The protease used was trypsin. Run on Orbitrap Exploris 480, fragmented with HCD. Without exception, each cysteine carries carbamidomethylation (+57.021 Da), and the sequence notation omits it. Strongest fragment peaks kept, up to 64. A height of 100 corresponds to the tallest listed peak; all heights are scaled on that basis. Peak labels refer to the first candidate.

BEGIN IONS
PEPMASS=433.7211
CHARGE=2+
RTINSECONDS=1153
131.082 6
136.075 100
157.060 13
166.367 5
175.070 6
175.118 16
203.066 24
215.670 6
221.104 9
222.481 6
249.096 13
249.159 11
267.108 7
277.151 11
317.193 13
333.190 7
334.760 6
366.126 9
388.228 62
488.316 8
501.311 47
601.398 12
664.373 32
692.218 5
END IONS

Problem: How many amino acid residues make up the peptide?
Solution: 8 residues long.

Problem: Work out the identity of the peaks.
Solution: 136.075 (imm(Y)); 175.070 (a2); 175.118 (y1); 203.066 (b2); 249.159 (internal YL-CO); 277.151 (internal YL); 317.193 (y3); 366.126 (b3); 388.228 (y4); 501.311 (y5); 664.373 (y6)

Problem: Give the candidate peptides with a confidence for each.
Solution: SDYLAAAR, probability 0.99

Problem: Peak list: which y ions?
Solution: y1, y3, y4, y5 and y6.

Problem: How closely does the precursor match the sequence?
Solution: The theoretical value, m/z 433.7220, yields a relative error of -2.0 ppm.

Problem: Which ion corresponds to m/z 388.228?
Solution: What appears at m/z 388.228 is y4, namely the last 4 residues (AAAR), charge 1+.

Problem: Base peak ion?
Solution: The ion imm(Y) gives the peak at m/z 136.075; it corresponds to the immonium ion of tyrosine.